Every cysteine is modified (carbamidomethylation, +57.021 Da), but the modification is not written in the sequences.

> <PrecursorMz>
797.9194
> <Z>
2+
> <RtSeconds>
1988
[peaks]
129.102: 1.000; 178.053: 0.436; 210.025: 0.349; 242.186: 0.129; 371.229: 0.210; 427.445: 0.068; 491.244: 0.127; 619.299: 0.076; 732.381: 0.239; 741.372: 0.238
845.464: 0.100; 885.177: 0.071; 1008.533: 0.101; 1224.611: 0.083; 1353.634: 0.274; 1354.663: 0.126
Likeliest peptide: IKESEYLLQSQEK
Reliability: 99%
Theoretical neutral mass: 1593.8250 Da; Explained intensity: 71%; Backbone bonds with an ion: 8 of 12; Measured neutral mass: 1593.824 Da; Stretches of unproven order: S4-E5, S10-K13
Labelled peaks:
ion	m/z
y1-H2O	129.10
b2	242.19
b3	371.23
y4	491.24
y5	619.30
y6	732.38
y12^2+	741.37
y7	845.46
y8	1008.53
y10	1224.61
y11	1353.63

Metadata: Sampled organism(s): Amycolatopsis mediterranei S699. Sample details: material: cells. Digestion of the proteins employed trypsin. Instrument used: Q Exactive.